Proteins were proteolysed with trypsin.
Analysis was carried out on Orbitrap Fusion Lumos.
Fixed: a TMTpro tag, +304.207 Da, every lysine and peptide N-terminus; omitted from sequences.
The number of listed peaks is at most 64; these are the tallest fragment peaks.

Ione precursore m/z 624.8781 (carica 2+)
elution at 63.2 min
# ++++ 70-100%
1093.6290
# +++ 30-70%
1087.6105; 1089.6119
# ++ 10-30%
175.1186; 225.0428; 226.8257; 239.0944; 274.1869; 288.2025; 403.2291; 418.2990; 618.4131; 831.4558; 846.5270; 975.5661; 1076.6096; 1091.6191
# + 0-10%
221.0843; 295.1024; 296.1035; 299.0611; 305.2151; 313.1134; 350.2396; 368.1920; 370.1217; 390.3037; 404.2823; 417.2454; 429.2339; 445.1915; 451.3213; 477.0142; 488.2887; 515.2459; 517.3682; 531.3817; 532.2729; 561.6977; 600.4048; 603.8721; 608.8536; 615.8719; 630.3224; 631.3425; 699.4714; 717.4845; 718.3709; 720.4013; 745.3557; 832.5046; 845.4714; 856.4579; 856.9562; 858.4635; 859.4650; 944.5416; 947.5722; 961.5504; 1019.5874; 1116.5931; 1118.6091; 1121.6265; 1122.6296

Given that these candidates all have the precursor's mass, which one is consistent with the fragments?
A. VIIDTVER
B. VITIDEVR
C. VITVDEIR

(C)

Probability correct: 99%
Ions assigned: y1 175.1186 | y2 288.2025 | tag ion 305.2151 | b1 404.2823 | y3 417.2454 | y4-17 515.2459 | b2 517.3682 | y4 532.2729 | b3-18 600.4048 | precursor-18^2+ 615.8719 | b3 618.4131 | y5 631.3425 | b4-18 699.4714 | b4 717.4845 | b5 832.5046 | y7 845.4714 | b6 961.5504